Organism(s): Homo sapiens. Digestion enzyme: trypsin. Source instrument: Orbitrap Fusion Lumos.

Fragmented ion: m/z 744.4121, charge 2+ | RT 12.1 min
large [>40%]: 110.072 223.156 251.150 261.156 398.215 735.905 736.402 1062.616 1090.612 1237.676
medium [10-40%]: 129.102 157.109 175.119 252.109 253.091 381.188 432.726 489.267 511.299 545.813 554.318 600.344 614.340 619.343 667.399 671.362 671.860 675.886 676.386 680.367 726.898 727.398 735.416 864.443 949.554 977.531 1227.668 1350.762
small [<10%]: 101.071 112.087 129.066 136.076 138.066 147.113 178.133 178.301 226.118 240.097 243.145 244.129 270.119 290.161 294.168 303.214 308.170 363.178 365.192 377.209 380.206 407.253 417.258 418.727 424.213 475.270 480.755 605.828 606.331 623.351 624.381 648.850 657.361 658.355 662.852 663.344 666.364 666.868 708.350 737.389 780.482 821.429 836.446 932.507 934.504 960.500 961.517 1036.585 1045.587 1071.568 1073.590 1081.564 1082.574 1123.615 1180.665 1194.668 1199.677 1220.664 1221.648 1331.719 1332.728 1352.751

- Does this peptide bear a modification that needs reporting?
  Nope.

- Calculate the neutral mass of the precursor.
  Neutral mass = 2 × (m/z − 1.00728) = 1486.810 Da.

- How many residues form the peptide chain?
  13 amino acid residues.

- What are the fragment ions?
  y1 +K at 147.113; y2 +N at 261.156; y3 +H at 398.215; y4 +L at 511.299; y5 +L at 624.381; y11 at 1194.668; y12 +H at 1331.719; y12++ at 666.364; b2 +RH at 294.168; b3 +L at 407.253; b8 at 864.443; b8++ at 432.726; b9 +L at 977.531; b9++ at 489.267; b10 +L at 1090.612; b10++ at 545.813; b11 +H at 1227.668; b11++ at 614.340; b12++ +N at 671.362; y1-H2O at 129.102; y2-H2O at 243.145; y2-NH3 at 244.129; y3-H2O at 380.206; y3-NH3 at 381.188; y8-H2O++ at 475.270; y12-H2O++ at 657.361; b8-NH3++ at 424.213; b9-NH3 at 960.500; b9-NH3++ at 480.755; b10-NH3 at 1073.590; b11-NH3++ at 605.828; b12-NH3++ at 662.852; a8 at 836.446; a10 at 1062.616; a11 at 1199.677; parent-H2O++ at 735.416; parent-NH3++ at 735.905; internal-HL-CO at 223.156; internal-HL at 251.150; internal-HN at 252.109; internal-HLG at 308.170; internal-LHN at 365.192; immonium Q at 101.071; immonium H at 110.072; immonium R-NH3 at 112.087; b11-NH3++ isotope at 606.331; y12++ isotope at 666.868; b12++ isotope at 671.860; parent-NH3++ isotope at 736.402; y12 isotope at 1332.728

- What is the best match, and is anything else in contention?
  RHLGGSQQLLHNK (near certain, 99%)

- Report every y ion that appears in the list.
  y1, y2, y3, y4, y5, y11 and y12.

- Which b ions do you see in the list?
  b2, b3, b8, b9, b10, b11 and b12.

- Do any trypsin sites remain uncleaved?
  Uncut after R1; total 1.

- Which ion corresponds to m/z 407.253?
  The ion observed at m/z 407.253 is b3. It represents the first 3 residues (RHL), charge 1+.